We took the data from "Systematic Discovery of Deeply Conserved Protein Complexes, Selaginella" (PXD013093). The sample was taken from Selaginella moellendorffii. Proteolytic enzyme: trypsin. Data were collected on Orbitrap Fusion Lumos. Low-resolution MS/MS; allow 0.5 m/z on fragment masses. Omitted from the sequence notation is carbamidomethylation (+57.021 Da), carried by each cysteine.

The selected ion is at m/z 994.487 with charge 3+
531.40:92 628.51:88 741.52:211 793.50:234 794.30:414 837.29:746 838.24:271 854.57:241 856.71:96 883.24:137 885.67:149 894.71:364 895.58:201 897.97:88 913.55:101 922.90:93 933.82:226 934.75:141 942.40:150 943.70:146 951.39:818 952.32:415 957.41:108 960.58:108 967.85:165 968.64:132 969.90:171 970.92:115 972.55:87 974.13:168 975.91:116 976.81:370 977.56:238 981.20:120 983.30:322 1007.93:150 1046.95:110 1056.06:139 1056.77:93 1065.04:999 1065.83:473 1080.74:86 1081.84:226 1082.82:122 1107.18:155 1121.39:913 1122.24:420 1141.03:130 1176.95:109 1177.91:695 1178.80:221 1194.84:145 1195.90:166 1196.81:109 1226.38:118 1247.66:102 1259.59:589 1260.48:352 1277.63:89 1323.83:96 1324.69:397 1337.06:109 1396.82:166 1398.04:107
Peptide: DGYEYLINLIDSPGHVDFSSEVTAALR 99%
Modified residues: none
Theoretical neutral mass: 2980.4454 Da
Explained intensity: 50%
Protein: Tr-type G domain-containing protein (SELMODRAFT_411087, D8RGJ4)
Species: Selaginella moellendorffii
Precursor neutral mass: 2980.439 Da
Peak labels: 1065.04 [y20++]; 1121.39 [y21++]; 951.39 [y18++]; 837.29 [y16++]; 1177.91 [y22++]; 1259.59 [y23++]; 854.57 [b7]; 793.50 [y15++]; 933.82 [y9]; 1081.84 [b9]; 741.52 [b6]; 1195.90 [y11]; 1396.82 [b12]; 1007.93 [y19++]; 1194.84 [b10]; 934.75 [y9 isotope]; 883.24 [y24+++]; 1082.82 [b9 isotope]; 1226.38 [b22++]; 1176.95 [b21++]; 1196.81 [y11 isotope]; 1323.83 [y24++]; 531.40 [y5]; 628.51 [b5]; 1080.74 [y10]